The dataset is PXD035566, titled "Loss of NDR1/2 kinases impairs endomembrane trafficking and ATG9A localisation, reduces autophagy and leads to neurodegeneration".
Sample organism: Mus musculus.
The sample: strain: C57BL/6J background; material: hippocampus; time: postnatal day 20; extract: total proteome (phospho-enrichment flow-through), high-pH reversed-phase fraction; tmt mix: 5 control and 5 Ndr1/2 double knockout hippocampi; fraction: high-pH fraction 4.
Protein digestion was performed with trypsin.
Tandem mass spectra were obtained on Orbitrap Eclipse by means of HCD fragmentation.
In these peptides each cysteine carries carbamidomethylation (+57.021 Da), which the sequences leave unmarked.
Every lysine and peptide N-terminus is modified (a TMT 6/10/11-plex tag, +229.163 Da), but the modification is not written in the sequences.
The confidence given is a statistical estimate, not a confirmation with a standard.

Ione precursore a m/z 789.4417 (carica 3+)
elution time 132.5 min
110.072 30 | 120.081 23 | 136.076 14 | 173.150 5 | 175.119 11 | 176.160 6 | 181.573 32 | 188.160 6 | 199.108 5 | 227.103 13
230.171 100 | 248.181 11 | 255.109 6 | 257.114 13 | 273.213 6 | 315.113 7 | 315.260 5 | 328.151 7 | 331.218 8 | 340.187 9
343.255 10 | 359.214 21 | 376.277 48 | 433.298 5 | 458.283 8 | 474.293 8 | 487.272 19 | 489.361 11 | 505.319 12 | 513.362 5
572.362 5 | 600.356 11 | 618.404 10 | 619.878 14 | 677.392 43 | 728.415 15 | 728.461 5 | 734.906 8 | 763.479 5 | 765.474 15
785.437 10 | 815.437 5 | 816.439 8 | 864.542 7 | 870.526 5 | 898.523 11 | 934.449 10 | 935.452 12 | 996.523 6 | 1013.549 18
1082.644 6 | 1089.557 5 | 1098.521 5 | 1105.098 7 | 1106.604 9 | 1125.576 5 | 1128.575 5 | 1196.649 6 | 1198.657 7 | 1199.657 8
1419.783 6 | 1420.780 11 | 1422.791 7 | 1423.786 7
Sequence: EQLQGLN(+0.98)DRFAVFIEK (confidence 0.99)
Theoretical neutral mass: 2365.3047 Da; Precursor error: -0.6 ppm; Intensity explained: 54%; Backbone bonds with an ion: 14 of 15; Neutral mass: 2365.303 Da
Fragment ions: 376.277 [y1], 505.319 [y2], 618.404 [y3], 765.474 [y4], 864.542 [y5], 1082.644 [y7], 619.878 [y8^2+], 677.392 [y9^2+], 734.906 [y10^2+], 359.214 [b1], 487.272 [b2], 600.356 [b3], 728.415 [b4], 785.437 [b5], 898.523 [b6], 1013.549 [b7], 1128.575 [b8], 996.523 [b7-NH3], 331.218 [a1], 572.362 [a3], 870.526 [a6], 120.081 [F immonium], 230.171 [cleaved tag]